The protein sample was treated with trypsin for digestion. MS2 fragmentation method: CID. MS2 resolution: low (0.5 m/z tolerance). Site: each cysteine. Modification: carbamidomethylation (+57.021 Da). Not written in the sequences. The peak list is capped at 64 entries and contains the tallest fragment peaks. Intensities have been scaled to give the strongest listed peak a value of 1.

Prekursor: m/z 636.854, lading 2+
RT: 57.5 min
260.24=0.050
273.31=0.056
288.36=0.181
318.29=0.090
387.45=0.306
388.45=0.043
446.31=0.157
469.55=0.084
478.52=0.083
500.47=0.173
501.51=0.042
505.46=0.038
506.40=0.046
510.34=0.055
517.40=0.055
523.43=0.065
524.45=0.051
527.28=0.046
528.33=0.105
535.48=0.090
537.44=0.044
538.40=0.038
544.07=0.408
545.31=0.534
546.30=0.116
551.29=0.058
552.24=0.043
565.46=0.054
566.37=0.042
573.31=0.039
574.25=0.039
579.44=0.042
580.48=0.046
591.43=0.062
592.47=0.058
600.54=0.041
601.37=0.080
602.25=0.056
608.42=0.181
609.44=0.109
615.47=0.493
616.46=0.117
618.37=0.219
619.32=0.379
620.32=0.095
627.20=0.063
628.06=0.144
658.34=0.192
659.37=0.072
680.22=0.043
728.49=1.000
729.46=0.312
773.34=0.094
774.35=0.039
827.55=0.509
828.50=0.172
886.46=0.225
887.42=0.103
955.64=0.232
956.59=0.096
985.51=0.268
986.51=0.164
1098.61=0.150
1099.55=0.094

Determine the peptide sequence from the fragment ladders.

The precursor m/z of 636.854 at charge 2+ translates to a neutral mass of 1271.693 Da.

The y series is read from the C-terminus and starts from water plus a proton (19.018):
y2 288.36: +269.34 = a gap that fits L/I + R (order open)
y3 387.45: +99.09 = V
y4 500.47: +113.02 = L/I
y5 615.47: +115.00 = D
y6 728.49: +113.02 = L/I
y7 827.55: +99.06 = V
y8 955.64: +128.09 = K/Q
Remainder from the last y ion to MH+: 317.06 = a gap that fits M + W (order open)

From a start of one proton (1.007), the b ions read from the N-terminal end:
b? 318.29: +317.28 = a gap that fits M + W (order open)
b? 446.31: +128.02 = K/Q
b? 545.31: +99.00 = V
b? 658.34: +113.03 = L/I
b? 773.34: +115.00 = D
b? 886.46: +113.12 = L/I
b? 985.51: +99.05 = V
b? 1098.61: +113.10 = L/I
Subtracting water and the last b ion from MH+: 156.08 = R

Combined: [317.28](K/Q)VLDLVLR. These steps give only the mass of each gap. Read L as L or I.

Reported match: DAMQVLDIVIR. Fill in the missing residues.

DAM accounts for the 317.28 gap (calc. 317.105).
The whole peptide comes to 1271.691 Da, against 1271.693 measured.

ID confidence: 99%
Assigned peaks:
  288.36 y(2)
  387.45 y(3)
  500.47 y(4)
  615.47 y(5)
  728.49 y(6)
  827.55 y(7)
  955.64 y(8)
  478.52 y(8)++
  544.07 y(9)++
  579.44 y(10)++
  318.29 b(3)
  446.31 b(4)
  545.31 b(5)
  658.34 b(6)
  773.34 b(7)
  886.46 b(8)
  985.51 b(9)
  1098.61 b(10)
  527.28 b(5)-H2O
  528.33 b(5)-NH3
  628.06 precursor-H2O++
  388.45 y(3) isotope
  501.51 y(4) isotope
  546.30 b(5) isotope
  616.46 y(5) isotope
  659.37 b(6) isotope
  729.46 y(6) isotope
  774.35 b(7) isotope
  828.50 y(7) isotope
  887.42 b(8) isotope
  956.59 y(8) isotope
  986.51 b(9) isotope
  1099.55 b(10) isotope